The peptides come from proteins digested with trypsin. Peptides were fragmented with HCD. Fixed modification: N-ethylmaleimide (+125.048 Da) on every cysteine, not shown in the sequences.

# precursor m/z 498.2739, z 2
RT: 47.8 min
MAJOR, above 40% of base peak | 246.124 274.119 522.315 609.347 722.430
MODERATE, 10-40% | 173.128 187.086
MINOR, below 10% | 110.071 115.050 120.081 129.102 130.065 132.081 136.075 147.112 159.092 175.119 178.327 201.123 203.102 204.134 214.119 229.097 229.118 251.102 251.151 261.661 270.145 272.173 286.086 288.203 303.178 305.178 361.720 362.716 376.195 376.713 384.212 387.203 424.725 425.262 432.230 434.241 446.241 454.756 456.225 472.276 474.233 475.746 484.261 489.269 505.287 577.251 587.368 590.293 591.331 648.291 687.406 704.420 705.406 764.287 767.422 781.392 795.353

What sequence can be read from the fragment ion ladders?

The precursor at m/z 498.2739, charge 2+, has a neutral mass of 994.533 Da.

The y ions, taken from the C-terminus, build up from water plus a proton (19.018):
y1 175.119: +156.101 = R
y2 288.203: +113.084 = L/I
y3 425.262: +137.059 = H
y4 522.315: +97.053 = P
y5 609.347: +87.032 = S
y6 722.430: +113.083 = L/I
Last y ion to whole peptide (MH+): 273.11 = a gap consistent with S + W

From the N-terminus, the b series, with one proton (1.007) as its origin:
b2 274.119: +273.112 = a gap consistent with S + W
b3 387.203: +113.084 = L/I
b4 474.233: +87.030 = S

From these steps alone: [273.112 Da]LSPHLR. L is written for L/I.

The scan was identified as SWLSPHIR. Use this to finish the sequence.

SW weighs 273.111, for the gap of 273.112.
The whole peptide comes to 994.535 Da, against 994.533 measured.

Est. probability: 99%
Matched peaks: 722.430 is y6, 274.119 is b2, 609.347 is y5, 246.124 is a2, 522.315 is y4, 173.128 is int. LS-28, 175.119 is y1, 387.203 is b3, 201.123 is int. LS, 110.071 is immonium H, 261.661 is y4^2+, 446.241 is y7-17^2+, 361.720 is y6^2+, 489.269 is prec-18^2+, 454.756 is y7^2+, 704.420 is y6-18, 159.092 is immonium W, 505.287 is y4-17, 305.178 is y5^2+, 474.233 is b4, 425.262 is y3, 288.203 is y2, 456.225 is b4-18, 591.331 is y5-18, 705.406 is y6-17, 251.151 is int. HI